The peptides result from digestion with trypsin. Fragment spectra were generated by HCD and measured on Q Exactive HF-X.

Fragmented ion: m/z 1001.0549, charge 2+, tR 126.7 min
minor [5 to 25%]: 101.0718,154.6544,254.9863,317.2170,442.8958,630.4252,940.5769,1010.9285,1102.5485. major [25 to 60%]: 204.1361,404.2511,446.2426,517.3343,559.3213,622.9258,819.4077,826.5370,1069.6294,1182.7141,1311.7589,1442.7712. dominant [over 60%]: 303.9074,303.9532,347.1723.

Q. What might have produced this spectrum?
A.
  AFQVLMELENPVLISLGK [99%]

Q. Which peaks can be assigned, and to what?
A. 347.1723 b3 | 404.2511 y4 | 446.2426 b4 | 819.4077 b7 | 1182.7141 y11 | 559.3213 b5 | 826.5370 y8 | 1311.7589 y12 | 517.3343 y5 | 204.1361 y2 | 1442.7712 y13 | 1069.6294 y10 | 940.5769 y9 | 317.2170 y3 | 630.4252 y6 | 101.0718 imm. Q